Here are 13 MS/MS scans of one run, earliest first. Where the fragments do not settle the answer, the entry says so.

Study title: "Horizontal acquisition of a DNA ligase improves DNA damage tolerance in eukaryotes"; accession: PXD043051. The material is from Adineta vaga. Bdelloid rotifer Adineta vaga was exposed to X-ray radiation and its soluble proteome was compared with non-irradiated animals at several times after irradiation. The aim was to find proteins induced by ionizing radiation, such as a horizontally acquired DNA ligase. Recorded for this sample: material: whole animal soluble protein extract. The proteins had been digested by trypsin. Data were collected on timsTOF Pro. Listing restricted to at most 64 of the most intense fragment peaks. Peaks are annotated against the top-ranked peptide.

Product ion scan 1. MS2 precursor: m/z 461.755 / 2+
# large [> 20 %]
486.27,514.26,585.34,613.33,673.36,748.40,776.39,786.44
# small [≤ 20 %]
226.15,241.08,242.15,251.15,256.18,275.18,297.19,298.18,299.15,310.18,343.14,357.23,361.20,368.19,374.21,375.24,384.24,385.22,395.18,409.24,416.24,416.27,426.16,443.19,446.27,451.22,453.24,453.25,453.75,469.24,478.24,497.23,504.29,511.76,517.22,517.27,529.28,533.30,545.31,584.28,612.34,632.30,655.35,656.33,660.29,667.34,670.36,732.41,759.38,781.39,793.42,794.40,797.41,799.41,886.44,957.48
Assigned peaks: {"y2 +YK": 310.18, "y3 +V": 409.24, "y5 +EE": 667.34, "b2 +VR": 256.18, "b3 +E": 385.22, "b4 +E": 514.26, "b5 +V": 613.33, "b6 +Y": 776.39, "b3-NH3": 368.19, "b4-NH3": 497.23, "b6-NH3": 759.38, "a3": 357.23, "a4": 486.27, "a5": 585.34, "a6": 748.40, "parent-NH3^2": 453.24}
Hits:
- VREEVYK, probability 0.45

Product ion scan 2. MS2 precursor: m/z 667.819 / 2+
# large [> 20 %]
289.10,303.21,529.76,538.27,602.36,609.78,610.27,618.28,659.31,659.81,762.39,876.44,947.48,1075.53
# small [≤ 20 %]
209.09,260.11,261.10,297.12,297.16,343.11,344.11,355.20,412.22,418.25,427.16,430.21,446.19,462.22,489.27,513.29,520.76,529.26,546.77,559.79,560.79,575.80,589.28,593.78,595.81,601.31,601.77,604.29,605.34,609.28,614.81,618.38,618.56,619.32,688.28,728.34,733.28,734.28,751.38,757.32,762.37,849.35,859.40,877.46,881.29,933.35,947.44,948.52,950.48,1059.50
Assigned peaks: none made
Hits: unassigned

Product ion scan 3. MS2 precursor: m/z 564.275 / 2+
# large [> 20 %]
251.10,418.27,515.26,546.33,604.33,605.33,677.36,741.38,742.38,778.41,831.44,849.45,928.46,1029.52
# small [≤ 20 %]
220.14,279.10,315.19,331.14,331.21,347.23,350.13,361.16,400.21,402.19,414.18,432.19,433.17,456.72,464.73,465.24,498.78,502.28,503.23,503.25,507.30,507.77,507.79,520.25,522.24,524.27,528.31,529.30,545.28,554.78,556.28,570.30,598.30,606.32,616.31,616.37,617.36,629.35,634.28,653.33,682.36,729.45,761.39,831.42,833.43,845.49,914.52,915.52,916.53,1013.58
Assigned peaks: {"y3 +LSK": 347.23, "y4 +A": 418.27, "y5 +Q": 546.33, "y6 +M": 677.36, "y7 +T": 778.41, "y8 +A": 849.45, "b2 +DY": 279.10, "b3 +A": 350.13, "y5-H2O": 528.31, "y5-NH3": 529.30, "y7-NH3": 761.39, "y8-H2O": 831.44, "b4-H2O": 433.17, "a2": 251.10, "MQA internal": 331.14, "TMQ internal": 361.16, "ATMQ internal": 432.19}
Hits:
- DYATMQALSK, probability 0.99

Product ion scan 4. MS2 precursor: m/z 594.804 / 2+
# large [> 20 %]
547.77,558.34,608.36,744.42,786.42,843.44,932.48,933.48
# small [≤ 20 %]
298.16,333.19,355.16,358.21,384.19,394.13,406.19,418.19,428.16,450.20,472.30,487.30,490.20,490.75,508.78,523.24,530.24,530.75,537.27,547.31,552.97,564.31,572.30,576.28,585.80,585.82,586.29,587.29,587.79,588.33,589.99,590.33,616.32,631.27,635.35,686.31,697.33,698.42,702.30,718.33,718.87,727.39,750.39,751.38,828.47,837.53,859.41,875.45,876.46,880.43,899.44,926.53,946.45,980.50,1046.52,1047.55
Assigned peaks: {"y4": 487.30, "y5 +A": 558.34, "y6 +W": 744.42, "y7 +M": 875.45, "y8 +G": 932.48, "y9 +N": 1046.52, "b6": 631.27, "b7 +A": 702.30, "y6-NH3": 727.39, "b5-NH3": 428.16, "parent-NH3^2": 586.29, "y7 isotope": 876.46, "y8 isotope": 933.48}
Hits:
- AANGMWAAQLR, probability 0.98

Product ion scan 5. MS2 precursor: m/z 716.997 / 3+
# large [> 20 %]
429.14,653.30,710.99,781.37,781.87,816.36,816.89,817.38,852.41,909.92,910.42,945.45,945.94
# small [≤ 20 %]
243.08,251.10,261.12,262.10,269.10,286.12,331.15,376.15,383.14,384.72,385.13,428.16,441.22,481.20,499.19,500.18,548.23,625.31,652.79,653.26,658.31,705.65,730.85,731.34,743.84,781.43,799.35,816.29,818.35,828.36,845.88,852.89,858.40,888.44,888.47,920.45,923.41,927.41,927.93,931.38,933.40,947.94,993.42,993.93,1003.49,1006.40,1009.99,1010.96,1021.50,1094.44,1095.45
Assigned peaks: none made
Hits: unassigned

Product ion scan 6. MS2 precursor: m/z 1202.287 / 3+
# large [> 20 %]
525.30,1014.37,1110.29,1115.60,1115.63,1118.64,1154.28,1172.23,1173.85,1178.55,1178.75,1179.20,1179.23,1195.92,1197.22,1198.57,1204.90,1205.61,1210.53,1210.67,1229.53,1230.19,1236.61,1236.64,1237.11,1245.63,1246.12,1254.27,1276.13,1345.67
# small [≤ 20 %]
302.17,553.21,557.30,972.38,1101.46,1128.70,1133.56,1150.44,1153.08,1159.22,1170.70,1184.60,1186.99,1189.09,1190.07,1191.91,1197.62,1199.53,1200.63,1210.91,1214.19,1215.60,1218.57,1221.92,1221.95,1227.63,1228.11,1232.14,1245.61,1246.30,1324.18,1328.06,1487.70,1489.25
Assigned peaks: none made
Hits: no confident match

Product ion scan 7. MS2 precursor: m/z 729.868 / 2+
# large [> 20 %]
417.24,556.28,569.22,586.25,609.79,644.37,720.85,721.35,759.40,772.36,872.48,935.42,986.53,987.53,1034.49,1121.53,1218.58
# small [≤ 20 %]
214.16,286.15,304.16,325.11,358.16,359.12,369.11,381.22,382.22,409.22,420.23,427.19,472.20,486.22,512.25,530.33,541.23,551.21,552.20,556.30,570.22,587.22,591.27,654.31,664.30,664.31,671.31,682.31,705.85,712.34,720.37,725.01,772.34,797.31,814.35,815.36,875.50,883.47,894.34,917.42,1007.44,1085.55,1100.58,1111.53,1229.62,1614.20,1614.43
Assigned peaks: {"y2 +ER": 304.16, "y3 +L": 417.24, "y4 +L": 530.33, "y5 +N": 644.37, "y6 +D": 759.40, "y7 +L": 872.48, "b3 +LDE": 358.16, "b4 +N": 472.20, "b5 +D": 587.22, "y2-H2O": 286.15, "y11-H2O^2": 664.31, "b5-H2O": 569.22, "b6-H2O": 682.31, "parent-H2O^2": 720.85, "parent-NH3^2": 721.35}
Hits:
- LDENDLDNLLER, probability 0.90

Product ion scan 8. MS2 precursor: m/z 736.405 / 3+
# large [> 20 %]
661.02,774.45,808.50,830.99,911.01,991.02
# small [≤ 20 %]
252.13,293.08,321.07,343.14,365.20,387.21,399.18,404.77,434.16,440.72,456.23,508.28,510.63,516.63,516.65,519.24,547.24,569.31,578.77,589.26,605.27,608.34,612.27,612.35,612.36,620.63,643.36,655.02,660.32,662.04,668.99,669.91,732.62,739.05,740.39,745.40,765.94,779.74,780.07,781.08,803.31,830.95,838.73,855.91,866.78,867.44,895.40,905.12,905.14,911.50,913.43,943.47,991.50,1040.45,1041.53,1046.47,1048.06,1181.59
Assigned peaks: none made
Hits: unassigned

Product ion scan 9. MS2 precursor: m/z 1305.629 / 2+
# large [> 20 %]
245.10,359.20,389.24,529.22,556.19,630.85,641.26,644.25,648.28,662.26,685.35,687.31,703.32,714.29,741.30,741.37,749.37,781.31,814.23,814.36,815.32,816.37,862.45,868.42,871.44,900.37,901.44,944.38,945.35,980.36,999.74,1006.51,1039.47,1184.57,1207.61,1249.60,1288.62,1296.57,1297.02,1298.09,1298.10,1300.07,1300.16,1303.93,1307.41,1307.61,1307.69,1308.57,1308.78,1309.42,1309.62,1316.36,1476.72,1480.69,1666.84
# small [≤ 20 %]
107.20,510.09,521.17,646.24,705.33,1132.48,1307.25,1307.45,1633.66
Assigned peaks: none made
Hits: no peptide assigned

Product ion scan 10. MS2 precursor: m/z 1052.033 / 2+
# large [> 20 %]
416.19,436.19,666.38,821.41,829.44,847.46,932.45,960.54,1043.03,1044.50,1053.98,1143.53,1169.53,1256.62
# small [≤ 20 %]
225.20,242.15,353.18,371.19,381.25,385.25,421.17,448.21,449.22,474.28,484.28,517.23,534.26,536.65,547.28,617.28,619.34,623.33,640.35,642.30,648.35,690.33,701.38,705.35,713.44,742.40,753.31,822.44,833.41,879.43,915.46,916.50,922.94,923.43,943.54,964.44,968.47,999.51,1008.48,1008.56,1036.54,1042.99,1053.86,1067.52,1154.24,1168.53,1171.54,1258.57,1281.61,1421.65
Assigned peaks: {"y6": 705.35, "y10": 1143.53, "y11 +L": 1256.62, "b3 +QYE": 421.17, "b4 +I": 534.26, "b7 +LTV": 847.46, "b8 +L": 960.54, "b4-NH3": 517.23, "b7-H2O": 829.44, "parent-H2O^2": 1043.03}
Hits:
- QYEILTVLPPDEDAQPFK, probability 0.40

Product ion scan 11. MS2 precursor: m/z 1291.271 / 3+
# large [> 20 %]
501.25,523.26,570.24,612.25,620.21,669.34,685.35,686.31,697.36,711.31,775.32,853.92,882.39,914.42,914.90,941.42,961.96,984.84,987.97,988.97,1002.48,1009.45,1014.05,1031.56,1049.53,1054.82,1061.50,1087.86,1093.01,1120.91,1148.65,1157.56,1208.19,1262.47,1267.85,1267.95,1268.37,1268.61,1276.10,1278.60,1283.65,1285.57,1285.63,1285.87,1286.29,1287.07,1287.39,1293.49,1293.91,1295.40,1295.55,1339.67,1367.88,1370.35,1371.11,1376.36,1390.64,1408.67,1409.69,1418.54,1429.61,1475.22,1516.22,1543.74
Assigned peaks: none made
Hits: unidentified

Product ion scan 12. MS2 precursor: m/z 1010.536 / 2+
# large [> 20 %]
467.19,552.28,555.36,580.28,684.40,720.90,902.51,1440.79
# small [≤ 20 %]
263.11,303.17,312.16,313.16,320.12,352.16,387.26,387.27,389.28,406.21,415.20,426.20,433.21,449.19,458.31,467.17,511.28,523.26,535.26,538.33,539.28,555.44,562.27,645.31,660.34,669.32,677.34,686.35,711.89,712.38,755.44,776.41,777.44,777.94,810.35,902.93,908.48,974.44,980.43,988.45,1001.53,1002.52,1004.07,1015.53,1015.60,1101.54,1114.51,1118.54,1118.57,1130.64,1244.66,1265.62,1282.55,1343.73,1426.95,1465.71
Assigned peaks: none made
Hits: unassigned

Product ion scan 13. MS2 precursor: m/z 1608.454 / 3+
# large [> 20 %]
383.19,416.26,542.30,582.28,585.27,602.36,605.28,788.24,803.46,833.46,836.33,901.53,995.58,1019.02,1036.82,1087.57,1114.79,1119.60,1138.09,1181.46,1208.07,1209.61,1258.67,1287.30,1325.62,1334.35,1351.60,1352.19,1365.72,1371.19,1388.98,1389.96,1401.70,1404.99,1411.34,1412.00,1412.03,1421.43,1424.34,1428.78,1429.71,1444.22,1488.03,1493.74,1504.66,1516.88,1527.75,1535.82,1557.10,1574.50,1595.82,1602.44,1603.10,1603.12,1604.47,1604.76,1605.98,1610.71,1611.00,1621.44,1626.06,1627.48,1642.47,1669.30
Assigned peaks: none made
Hits: unidentified